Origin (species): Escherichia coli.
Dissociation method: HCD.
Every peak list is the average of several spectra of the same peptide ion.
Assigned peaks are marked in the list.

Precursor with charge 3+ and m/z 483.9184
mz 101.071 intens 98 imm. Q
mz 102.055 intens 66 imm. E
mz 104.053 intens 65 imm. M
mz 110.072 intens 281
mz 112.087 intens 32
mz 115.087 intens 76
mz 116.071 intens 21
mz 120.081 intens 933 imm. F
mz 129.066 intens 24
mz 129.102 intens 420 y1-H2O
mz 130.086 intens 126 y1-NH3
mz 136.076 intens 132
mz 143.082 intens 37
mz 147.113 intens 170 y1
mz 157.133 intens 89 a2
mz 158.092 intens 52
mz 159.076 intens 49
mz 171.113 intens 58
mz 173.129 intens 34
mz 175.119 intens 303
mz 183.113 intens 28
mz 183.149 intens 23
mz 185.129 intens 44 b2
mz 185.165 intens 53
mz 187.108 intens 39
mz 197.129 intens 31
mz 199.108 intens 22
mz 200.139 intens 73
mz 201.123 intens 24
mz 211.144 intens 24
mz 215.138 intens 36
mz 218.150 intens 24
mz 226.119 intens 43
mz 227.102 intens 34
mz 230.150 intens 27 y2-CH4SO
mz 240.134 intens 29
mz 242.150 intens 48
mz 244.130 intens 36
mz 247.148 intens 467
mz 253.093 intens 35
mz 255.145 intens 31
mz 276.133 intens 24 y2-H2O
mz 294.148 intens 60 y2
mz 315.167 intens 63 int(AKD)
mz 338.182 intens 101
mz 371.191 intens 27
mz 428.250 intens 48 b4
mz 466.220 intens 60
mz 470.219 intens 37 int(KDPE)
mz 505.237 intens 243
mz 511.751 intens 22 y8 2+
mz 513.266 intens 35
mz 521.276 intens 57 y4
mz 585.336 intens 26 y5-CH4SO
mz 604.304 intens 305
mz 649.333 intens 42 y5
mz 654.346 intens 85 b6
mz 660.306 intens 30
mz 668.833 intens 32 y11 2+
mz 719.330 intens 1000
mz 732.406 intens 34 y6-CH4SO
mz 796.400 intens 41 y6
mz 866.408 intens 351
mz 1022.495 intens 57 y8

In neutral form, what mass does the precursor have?
From (m/z − 1.00728) × 3 we get 1448.733 Da.

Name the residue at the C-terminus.
Lysine, symbol K.

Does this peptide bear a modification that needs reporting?
Modified: yes (oxidation on M11).

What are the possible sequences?
IAKDPEFQNIM(+15.99)K, probability 99%

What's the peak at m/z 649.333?
m/z 649.333, ion y5, the last 5 residues (QNIMK), charge 1+.

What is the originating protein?
Tail-specific protease (prc, P23865), residues 579 to 590.

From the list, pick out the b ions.
b2, b4 and b6.

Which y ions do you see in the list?
y1, y2, y4, y5, y6, y8 and y11.